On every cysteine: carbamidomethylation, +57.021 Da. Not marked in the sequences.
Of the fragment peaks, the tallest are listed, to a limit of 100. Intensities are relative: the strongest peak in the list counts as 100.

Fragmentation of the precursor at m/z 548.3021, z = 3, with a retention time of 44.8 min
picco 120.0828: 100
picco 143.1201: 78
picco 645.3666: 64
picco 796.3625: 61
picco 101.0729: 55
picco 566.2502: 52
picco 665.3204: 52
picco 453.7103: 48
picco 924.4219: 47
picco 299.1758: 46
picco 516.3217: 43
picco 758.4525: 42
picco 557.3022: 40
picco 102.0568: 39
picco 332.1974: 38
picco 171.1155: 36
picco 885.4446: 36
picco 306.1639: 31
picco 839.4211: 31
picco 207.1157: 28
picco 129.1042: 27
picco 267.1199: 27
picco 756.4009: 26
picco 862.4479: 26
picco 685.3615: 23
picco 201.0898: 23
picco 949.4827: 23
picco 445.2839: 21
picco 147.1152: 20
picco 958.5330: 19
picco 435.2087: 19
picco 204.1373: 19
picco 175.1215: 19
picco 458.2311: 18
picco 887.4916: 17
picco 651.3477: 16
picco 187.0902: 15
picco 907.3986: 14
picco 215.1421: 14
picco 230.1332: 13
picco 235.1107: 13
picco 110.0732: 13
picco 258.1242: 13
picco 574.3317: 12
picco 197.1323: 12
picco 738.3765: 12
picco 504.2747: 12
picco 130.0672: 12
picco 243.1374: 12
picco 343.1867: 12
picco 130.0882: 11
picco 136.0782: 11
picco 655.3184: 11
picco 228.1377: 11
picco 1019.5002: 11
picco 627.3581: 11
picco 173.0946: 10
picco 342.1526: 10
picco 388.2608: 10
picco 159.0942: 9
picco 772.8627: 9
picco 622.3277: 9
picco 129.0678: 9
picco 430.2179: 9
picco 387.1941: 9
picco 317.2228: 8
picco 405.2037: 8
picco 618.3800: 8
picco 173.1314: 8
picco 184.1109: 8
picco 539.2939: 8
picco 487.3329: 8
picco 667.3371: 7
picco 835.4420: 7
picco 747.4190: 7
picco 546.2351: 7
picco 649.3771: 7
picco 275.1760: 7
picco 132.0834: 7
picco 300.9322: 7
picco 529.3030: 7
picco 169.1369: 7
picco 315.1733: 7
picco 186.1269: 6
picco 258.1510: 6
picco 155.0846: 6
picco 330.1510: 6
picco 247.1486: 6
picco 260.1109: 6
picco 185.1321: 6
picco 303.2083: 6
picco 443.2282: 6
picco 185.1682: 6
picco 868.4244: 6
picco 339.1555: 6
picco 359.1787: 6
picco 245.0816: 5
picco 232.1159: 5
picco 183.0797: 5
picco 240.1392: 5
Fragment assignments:
147.1152: y1
275.1760: y2
332.1974: y3
445.2839: y4
516.3217: y5
645.3666: y6
758.4525: y7
887.4916: y8
958.5330: y9
458.2311: b4
557.3022: b5
685.3615: b6
343.1867: b6 2+
756.4009: b7
885.4446: b8
443.2282: b8 2+
129.1042: y1-H2O
130.0882: y1-NH3
258.1510: y2-NH3
315.1733: y3-NH3
627.3581: y6-H2O
539.2939: b5-H2O
868.4244: b8-NH3
529.3030: a5
299.1758: VQA internal
101.0729: immonium Q
102.0568: immonium E
Best candidate: KAEEVQAEIEALGQK
How sure: very high
PTMs: none
Calculated mass: 1641.8574 Da
Precursor error: +16.5 ppm
Intensity explained: 35%
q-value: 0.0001
Order not shown by the fragments: K1-E4

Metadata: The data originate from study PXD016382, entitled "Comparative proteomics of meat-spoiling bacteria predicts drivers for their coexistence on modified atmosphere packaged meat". Digestion enzyme: trypsin. The peptide ions were fragmented by HCD; the mass spectrometer was Q Exactive HF-X.